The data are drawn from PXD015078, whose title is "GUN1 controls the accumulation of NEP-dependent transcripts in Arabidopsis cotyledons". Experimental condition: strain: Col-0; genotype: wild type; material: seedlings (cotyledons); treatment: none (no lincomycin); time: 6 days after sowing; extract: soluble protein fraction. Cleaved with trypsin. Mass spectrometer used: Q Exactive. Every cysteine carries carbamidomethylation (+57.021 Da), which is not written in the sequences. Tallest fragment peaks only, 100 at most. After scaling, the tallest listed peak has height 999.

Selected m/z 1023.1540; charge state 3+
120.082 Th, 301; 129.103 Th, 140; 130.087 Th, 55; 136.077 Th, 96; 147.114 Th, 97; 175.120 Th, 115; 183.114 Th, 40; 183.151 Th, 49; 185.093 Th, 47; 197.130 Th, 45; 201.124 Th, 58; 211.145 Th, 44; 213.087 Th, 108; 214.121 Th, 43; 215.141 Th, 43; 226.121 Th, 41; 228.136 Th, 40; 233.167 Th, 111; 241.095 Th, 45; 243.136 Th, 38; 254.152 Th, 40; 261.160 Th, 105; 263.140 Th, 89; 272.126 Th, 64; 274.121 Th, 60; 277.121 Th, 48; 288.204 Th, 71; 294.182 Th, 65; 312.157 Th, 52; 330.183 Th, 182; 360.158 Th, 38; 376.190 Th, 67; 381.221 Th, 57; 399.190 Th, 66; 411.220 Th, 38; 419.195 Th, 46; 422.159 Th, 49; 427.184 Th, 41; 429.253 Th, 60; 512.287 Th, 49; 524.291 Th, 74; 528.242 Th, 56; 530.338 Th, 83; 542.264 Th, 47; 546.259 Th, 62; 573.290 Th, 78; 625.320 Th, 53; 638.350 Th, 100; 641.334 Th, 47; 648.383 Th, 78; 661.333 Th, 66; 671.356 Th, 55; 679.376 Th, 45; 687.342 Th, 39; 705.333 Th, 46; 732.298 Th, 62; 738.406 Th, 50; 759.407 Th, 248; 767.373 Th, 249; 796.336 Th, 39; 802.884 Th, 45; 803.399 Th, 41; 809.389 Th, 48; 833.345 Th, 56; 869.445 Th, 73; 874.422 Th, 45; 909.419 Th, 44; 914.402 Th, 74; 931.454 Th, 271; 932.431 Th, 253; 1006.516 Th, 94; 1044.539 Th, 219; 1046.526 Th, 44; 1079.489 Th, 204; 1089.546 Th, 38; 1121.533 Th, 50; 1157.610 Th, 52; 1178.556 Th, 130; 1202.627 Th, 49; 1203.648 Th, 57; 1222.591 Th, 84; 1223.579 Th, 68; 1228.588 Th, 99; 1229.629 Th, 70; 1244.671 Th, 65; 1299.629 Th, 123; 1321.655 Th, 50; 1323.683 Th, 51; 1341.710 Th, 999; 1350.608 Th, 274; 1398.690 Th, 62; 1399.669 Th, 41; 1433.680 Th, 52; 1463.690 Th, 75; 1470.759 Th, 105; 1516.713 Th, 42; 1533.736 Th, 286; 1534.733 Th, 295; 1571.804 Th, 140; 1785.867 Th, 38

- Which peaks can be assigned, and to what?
  147.114 y(1)+ +K
294.182 y(2)+ +F
625.320 y(5)+ +TET
738.406 y(6)+ +L
869.445 y(7)+ +M
1006.516 y(8)+ +H
1121.533 y(9)+ +D
1222.591 y(10)+ +T
1321.655 y(11)+ +V
661.333 y(11)++
1533.736 y(13)+ +PD
767.373 y(13)++
802.884 y(14)++ +A
732.298 b(7)+
833.345 b(8)+ +T
932.431 b(9)+ +V
1079.489 b(10)+ +F
1178.556 b(11)+ +V
1350.608 b(13)+ +GD
1463.690 b(14)+ +L
1534.733 b(15)+ +A
129.103 y(1)-H2O+
130.087 y(1)-NH3+
1228.588 y(22)-NH3++
914.402 b(9)-H2O+
1516.713 b(15)-H2O+
272.126 VGD internal
312.157 PDV internal
419.195 FVGD internal
120.082 imm F

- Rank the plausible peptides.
  [Gln->pyro-Glu]-QAEGPEHTVFVGDLAPDVTDHMLTETFK
Confidence: 99%

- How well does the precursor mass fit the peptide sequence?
  Theoretical m/z 1023.1500; mass error +3.9 ppm.